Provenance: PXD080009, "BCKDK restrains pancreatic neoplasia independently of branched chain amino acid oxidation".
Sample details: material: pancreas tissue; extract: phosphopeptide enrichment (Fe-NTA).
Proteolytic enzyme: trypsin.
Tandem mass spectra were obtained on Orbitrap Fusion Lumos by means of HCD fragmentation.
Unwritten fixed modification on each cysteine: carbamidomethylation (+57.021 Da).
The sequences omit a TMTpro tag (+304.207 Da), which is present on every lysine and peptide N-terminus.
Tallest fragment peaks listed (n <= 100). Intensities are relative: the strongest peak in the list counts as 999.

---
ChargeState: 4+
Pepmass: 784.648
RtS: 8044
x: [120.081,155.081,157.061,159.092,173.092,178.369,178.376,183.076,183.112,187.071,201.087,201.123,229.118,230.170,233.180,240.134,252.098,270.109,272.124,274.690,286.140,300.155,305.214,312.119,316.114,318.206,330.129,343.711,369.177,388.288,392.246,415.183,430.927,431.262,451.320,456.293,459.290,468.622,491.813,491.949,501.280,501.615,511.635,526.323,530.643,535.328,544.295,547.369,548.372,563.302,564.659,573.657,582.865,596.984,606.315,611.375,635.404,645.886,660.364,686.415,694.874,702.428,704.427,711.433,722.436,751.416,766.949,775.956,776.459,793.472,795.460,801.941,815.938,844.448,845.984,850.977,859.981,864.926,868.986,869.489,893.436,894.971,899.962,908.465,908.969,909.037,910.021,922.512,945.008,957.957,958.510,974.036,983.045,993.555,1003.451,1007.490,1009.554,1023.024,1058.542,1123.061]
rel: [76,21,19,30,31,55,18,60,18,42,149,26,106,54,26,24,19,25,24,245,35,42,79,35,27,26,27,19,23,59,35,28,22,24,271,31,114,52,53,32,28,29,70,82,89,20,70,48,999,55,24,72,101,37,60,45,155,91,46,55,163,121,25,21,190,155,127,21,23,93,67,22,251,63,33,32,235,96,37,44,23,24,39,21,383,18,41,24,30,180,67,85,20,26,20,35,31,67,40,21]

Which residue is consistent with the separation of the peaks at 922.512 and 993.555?
The two peaks differ by 71.043; this matches alanine (A), residue mass 71.037.

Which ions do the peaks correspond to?
- 451.320: y1
- 548.372: y2
- 274.690: y2^2+
- 635.404: y3
- 318.206: y3^2+
- 722.436: y4
- 793.472: y5
- 922.512: y6
- 993.555: y7
- 392.246: b1
- 456.293: b3^2+
- 491.813: b4^2+
- 660.364: b7^2+
- 864.926: b10^2+
- 893.436: b11^2+
- 957.957: b12^2+
- 1007.490: b13^2+
- 704.427: y4-H2O
- 526.323: b5-H3PO4^2+
- 582.865: b6-H3PO4^2+
- 611.375: b7-H3PO4^2+
- 694.874: b8-H3PO4^2+
- 751.416: b9-H3PO4^2+
- 815.938: b10-H3PO4^2+
- 844.448: b11-H3PO4^2+
- 908.969: b12-H3PO4^2+
- 958.510: b13-H3PO4^2+
- 1023.024: b14-H3PO4^2+
- 1058.542: b15-H3PO4^2+
- 1123.061: b16-H3PO4^2+
- 173.092: int(EA-CO)
- 183.076: int(EA-H2O)
- 187.071: int(EG)
- 201.087: int(EA)
- 201.123: int(EV-CO)
- 229.118: int(EV)
- 272.124: int(AEA)
- 286.140: int(GEV)
- 300.155: int(LEG)
- 312.119: int(EAE-H2O)
- 316.114: int(EGE)
- 330.129: int(EAE)
- 415.183: int(EGEV)
- 305.214: cleaved tag

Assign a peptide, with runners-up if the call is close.
  SSKAS[Phospho]LGS[Phospho]LEGEVEAEASSPK, highly likely

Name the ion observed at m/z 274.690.
The m/z 274.690 peak is y2^2+, meaning the last 2 residues (PK), charge 2+.